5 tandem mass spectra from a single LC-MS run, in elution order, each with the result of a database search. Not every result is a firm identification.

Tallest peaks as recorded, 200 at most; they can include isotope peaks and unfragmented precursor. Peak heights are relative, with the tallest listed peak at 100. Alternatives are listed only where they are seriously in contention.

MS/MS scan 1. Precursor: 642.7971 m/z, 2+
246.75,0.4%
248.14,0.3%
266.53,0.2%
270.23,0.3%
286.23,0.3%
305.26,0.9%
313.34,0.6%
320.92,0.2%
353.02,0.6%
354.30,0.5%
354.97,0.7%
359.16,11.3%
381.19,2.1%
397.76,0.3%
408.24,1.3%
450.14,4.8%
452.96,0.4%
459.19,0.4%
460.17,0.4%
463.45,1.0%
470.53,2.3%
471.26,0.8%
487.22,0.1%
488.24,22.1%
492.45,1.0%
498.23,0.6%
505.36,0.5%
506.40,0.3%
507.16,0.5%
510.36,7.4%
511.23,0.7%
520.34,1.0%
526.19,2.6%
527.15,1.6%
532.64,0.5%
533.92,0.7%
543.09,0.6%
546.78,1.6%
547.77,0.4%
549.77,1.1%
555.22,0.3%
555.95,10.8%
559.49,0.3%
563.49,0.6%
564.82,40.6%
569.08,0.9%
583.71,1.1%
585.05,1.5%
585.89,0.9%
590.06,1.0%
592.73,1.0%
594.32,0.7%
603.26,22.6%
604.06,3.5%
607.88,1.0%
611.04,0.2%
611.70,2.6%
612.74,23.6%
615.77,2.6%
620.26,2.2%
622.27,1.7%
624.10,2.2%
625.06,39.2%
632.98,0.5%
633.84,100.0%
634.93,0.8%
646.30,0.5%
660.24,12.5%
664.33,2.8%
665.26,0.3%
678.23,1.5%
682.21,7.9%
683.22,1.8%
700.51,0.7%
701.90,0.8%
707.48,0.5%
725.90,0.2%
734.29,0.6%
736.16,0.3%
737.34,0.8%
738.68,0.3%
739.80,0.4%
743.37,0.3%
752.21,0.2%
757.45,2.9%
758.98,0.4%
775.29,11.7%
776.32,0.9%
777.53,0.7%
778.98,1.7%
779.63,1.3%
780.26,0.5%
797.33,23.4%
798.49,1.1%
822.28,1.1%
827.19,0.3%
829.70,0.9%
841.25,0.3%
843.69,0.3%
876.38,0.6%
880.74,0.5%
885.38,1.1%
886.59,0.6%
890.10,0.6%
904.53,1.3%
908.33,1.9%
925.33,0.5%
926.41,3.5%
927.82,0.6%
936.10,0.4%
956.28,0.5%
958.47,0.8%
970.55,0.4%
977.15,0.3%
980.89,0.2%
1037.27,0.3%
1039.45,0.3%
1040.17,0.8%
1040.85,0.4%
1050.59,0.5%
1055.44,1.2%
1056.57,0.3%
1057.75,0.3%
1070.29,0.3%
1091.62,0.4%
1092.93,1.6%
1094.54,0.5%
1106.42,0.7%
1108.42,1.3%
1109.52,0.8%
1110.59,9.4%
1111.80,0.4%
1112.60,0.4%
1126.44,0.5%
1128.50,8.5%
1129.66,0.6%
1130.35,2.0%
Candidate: unassigned

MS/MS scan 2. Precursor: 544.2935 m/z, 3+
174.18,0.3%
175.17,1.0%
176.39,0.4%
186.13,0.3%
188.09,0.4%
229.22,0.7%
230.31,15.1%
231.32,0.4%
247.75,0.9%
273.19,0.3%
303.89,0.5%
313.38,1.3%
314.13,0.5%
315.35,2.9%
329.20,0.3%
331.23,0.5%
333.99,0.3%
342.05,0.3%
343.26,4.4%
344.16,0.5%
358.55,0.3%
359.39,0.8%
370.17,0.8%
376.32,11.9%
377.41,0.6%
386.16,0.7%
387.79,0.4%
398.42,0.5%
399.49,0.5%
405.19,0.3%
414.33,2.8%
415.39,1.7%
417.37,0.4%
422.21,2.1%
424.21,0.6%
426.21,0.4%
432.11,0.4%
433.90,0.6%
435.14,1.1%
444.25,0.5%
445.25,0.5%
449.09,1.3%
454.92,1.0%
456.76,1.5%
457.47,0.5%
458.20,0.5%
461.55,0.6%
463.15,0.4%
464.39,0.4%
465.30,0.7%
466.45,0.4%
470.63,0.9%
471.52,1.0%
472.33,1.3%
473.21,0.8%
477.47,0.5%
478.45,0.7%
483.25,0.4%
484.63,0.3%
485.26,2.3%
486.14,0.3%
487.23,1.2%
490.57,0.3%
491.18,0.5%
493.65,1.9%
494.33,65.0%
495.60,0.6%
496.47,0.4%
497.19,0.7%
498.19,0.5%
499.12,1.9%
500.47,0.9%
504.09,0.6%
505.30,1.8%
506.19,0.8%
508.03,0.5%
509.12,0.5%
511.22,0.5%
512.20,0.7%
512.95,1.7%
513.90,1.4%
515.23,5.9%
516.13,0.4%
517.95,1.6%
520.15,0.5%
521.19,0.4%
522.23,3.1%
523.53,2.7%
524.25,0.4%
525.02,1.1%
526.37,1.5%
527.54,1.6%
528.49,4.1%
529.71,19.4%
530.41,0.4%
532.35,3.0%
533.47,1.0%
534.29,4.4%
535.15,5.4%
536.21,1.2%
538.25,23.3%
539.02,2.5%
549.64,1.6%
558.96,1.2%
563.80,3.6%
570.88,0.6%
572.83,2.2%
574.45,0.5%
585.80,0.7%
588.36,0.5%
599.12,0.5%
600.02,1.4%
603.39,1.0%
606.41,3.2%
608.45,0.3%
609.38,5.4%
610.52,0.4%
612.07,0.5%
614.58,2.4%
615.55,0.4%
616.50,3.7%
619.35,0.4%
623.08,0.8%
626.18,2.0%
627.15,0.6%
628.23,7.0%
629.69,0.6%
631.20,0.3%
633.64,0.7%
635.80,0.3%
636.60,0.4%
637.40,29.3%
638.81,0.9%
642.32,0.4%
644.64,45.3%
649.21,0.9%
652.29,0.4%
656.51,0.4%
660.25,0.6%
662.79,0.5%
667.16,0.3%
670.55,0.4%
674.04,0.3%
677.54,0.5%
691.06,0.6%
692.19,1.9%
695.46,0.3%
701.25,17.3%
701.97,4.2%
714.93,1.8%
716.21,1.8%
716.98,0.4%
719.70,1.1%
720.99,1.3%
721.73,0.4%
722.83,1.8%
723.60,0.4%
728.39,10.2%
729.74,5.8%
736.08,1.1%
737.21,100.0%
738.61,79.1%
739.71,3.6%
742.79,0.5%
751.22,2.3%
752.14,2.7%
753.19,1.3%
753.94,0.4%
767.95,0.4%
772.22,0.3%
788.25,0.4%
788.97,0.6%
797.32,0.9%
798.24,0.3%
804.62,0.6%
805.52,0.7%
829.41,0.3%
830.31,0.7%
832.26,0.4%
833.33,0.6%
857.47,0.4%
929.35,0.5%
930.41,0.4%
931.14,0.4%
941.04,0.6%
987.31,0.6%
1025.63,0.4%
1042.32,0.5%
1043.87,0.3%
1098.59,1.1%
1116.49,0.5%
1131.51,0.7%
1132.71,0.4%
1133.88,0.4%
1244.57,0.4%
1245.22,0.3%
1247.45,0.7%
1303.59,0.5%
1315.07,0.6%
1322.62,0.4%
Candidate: [TMT6plex]-LATEGSSGATEK[TMT6plex] and a sodium ion in place of a proton (+21.982 Da), position not fixed by the fragments (confidence 90%)
Peak identities: 343.26 (b1) | 376.32 (y1) | 377.41 (y1 iso1) | 414.33 (b2) | 422.21 (y6++) | 485.26 (y8-H2O++) | 494.33 (y8++) | 515.23 (b3) | 516.13 (b3 iso1) | 538.25 (p-H2O+++) | 609.38 (y10++) | 644.64 (y11++) | 701.25 (b5)

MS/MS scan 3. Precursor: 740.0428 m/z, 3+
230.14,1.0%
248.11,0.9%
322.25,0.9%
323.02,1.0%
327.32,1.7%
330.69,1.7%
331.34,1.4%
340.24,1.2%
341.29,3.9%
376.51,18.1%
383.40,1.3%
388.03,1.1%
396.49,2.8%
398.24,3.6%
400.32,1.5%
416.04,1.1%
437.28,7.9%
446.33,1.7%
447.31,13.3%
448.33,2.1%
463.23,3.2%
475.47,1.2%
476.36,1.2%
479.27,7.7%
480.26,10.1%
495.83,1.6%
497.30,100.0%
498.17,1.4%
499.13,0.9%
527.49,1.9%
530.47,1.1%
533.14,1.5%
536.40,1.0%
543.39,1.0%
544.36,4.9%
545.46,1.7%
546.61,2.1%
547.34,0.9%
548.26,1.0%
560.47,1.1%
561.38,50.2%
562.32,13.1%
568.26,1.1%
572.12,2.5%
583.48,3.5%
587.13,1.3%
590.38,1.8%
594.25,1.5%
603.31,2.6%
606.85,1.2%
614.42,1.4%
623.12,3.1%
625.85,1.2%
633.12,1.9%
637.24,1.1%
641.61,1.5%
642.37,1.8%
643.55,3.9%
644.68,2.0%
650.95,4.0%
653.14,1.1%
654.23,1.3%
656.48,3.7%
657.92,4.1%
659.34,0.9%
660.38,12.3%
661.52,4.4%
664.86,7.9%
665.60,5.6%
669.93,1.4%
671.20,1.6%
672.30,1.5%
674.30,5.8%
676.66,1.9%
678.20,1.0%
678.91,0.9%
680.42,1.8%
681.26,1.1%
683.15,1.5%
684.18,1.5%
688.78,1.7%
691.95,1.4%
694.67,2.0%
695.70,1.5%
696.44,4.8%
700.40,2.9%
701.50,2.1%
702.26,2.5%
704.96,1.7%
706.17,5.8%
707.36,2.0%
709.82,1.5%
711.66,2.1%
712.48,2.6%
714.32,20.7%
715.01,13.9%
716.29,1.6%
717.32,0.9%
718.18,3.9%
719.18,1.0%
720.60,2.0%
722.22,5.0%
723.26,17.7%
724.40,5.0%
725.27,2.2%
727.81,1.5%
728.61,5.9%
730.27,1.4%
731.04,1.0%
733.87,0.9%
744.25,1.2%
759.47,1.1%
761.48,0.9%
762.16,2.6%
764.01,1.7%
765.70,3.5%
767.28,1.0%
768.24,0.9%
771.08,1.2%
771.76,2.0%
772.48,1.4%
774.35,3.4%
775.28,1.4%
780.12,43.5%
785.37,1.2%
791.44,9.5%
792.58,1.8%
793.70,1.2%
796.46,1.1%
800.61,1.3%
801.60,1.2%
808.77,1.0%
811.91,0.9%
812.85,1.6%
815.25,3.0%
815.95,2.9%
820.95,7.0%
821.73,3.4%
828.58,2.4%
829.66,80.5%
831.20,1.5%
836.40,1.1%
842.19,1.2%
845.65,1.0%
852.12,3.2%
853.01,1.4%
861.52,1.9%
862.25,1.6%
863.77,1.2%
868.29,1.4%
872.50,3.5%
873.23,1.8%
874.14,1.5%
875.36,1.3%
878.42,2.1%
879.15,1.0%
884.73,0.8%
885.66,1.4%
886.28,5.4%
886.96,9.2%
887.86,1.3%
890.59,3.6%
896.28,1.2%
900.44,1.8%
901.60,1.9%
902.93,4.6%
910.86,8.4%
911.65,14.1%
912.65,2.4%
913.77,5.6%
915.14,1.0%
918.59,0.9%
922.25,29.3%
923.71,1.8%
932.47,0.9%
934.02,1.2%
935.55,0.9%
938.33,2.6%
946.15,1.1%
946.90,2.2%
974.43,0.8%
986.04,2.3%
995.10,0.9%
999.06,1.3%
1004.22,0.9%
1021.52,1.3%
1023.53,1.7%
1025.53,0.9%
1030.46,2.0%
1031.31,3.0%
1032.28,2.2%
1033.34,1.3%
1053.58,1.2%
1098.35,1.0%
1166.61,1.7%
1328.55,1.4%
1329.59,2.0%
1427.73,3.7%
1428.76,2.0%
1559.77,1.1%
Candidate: DPNAYPQEHLYVMVNAK[TMT6plex] (confidence 99%)
Modified residues: a TMT 6/10/11-plex tag on K17
Monoisotopic mass: 2217.1091 Da
Matched intensity: 37%
Peak identities: 398.24 (b4) | 447.31 (y2) | 448.33 (y2 iso1) | 561.38 (y3) | 562.32 (y3 iso1) | 660.38 (y4) | 661.52 (y4 iso1) | 664.86 (b11++) | 714.32 (b12++) | 780.12 (b13++) | 791.44 (y5) | 792.58 (y5 iso1) | 829.66 (y12++ or b14++) | 872.50 (y6-H2O) | 890.59 (y6) | 910.86 (y13++) | 922.25 (b16++) | 1427.73 (b12) | 1428.76 (b12 iso1)

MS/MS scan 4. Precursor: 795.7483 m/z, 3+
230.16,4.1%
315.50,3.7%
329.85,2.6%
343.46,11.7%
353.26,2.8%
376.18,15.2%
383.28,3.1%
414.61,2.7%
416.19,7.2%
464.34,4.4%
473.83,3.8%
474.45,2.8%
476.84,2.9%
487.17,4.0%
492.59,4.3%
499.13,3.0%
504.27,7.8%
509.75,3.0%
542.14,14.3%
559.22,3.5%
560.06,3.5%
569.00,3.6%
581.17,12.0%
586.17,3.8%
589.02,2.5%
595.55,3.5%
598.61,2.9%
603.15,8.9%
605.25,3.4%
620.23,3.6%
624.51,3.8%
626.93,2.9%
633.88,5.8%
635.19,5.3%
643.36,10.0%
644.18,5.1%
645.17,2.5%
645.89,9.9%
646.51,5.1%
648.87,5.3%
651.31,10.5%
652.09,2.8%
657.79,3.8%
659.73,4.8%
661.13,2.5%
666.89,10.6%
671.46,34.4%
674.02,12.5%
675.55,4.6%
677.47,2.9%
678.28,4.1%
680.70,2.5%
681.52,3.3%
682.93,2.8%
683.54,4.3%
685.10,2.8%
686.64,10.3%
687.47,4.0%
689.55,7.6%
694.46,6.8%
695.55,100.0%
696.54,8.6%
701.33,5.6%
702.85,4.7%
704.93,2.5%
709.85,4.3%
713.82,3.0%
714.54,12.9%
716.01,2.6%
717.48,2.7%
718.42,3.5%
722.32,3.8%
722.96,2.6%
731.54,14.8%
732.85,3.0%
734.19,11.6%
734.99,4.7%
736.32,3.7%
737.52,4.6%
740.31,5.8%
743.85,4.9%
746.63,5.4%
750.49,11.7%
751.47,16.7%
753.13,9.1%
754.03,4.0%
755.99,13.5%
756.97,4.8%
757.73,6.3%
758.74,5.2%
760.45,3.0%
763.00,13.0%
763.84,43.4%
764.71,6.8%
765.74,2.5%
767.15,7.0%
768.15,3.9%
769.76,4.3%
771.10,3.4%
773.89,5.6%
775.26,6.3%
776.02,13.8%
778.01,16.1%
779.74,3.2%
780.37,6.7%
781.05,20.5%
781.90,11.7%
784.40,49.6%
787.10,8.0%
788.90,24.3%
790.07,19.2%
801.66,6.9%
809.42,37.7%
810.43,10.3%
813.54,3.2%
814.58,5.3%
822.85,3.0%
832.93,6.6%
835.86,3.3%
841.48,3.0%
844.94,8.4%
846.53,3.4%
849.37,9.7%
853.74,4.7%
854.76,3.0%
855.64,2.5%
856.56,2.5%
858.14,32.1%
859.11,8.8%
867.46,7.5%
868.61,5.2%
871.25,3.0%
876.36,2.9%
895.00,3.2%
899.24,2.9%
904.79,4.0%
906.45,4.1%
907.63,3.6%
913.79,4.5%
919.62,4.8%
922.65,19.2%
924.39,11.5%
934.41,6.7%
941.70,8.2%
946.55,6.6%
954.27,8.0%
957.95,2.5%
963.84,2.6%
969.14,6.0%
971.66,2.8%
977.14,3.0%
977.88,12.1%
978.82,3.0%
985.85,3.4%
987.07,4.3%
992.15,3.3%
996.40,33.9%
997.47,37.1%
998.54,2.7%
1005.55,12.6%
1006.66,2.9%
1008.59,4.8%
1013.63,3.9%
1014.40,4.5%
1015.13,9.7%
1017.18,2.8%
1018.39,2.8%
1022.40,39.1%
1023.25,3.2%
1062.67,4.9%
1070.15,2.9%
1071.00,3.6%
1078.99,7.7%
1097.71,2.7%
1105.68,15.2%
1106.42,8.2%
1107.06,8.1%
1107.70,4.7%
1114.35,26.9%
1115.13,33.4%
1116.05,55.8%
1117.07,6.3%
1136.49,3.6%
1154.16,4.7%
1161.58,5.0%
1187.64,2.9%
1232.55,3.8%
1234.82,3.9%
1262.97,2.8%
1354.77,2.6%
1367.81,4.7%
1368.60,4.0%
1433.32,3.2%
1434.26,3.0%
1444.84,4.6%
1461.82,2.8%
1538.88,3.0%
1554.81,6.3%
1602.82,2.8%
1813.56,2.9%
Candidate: [TMT6plex]-LAQELPDVTNEDSAFQK[TMT6plex] plus a sodium ion in place of a proton (+21.982 Da), site not determined (confidence 90%)
Protein: Regulator of microtubule dynamics protein 3 (Rmdn3, Q3UJU9)
Peak identities: 376.18 (y1) | 504.27 (y2) | 542.14 (b3) | 643.36 (a4) | 645.89 (y9++) | 651.31 (y3) | 671.46 (b4) | 695.55 (y10++) | 731.54 (b11++) | 753.13 (y11++) | 784.40 (b5) | 788.90 (b12++) | 809.42 (y5) | 810.43 (y5 iso1) | 849.37 (y13-NH3++ or y13-H2O++) | 858.14 (y13++) | 922.65 (y14++) | 924.39 (y6) | 941.70 (b15++) | 996.40 (b7) | 1005.55 (b16++) | 1022.40 (y16++)

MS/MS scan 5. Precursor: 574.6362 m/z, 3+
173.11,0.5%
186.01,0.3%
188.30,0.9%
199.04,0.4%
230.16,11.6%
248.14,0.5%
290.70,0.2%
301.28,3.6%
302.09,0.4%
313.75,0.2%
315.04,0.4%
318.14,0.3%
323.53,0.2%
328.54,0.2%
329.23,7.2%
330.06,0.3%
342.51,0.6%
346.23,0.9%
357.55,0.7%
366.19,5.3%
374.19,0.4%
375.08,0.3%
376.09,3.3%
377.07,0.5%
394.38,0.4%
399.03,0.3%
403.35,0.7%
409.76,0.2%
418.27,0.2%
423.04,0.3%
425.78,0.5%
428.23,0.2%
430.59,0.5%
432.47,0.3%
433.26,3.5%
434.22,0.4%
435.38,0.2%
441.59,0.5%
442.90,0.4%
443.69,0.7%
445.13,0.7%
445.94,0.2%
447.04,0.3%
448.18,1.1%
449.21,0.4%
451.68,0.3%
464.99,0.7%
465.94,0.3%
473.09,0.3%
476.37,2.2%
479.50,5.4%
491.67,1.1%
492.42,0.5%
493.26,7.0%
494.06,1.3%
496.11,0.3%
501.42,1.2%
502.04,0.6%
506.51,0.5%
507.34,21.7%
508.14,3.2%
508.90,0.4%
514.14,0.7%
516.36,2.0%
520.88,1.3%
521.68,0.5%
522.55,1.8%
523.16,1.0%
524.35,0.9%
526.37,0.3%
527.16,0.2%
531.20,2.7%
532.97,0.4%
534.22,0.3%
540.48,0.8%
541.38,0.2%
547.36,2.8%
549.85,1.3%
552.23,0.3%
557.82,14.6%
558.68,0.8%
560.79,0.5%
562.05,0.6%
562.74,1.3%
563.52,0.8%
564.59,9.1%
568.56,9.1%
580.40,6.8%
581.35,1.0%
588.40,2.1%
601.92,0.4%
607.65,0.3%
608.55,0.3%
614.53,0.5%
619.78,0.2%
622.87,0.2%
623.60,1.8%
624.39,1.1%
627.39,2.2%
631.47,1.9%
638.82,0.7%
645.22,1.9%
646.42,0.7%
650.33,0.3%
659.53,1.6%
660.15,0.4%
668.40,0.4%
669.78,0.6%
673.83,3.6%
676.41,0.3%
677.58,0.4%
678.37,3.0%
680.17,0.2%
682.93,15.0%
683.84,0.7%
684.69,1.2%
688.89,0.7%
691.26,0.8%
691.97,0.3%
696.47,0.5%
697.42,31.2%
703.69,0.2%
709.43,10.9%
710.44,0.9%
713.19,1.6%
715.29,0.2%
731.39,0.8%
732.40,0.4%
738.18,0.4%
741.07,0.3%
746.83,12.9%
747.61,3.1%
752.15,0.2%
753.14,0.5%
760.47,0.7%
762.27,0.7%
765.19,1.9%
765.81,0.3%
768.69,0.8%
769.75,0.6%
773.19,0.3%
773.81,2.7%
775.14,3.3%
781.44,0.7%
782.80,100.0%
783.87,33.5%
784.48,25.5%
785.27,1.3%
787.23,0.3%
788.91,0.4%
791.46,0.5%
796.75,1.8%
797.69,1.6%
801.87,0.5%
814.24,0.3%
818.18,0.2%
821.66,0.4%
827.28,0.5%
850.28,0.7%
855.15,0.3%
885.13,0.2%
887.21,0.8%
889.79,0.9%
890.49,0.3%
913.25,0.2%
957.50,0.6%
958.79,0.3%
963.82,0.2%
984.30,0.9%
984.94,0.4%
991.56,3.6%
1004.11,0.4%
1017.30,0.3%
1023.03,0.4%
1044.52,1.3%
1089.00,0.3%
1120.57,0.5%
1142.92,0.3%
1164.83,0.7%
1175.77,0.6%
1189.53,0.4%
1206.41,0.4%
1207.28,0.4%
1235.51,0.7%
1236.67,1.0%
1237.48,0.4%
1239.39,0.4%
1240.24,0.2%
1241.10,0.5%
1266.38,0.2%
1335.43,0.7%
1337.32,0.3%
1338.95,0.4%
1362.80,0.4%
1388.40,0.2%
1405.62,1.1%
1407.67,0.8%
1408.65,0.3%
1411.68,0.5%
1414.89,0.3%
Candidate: [TMT6plex]-VFAMSPEEFGK[TMT6plex] plus a sodium ion in place of a proton (+21.982 Da), site not determined (confidence 90%)
Peak identities: 301.28 (a1) | 329.23 (b1) | 433.26 (y2) | 434.22 (y2 iso1) | 476.37 (b2) | 479.50 (y6++) | 507.34 (b7++) | 547.36 (b3) | 568.56 (p-H2O+++) | 580.40 (y3) | 581.35 (y3 iso1) | 588.40 (y8++) | 673.83 (b10++) | 678.37 (b4) | 697.42 (y10++) | 709.43 (y4) | 710.44 (y4 iso1)

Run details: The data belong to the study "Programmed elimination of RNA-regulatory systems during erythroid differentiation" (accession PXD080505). The study's record names Homo sapiens and Mus musculus. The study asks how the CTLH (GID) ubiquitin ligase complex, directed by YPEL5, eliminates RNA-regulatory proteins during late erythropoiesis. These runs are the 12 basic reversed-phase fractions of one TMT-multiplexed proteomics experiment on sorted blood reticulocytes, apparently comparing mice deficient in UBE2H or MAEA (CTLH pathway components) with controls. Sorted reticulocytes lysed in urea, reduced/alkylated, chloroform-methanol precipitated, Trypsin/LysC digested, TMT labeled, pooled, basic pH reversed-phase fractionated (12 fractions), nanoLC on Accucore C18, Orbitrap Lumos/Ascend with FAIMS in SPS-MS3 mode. The sample: material: sorted blood reticulocytes; method: TMT multiplexed, SPS-MS3 with FAIMS; fraction: BPRP fraction 01. Proteins were digested with trypsin. MS/MS fragmentation: CID. Fragment masses are of low resolution, good to about 0.5 m/z.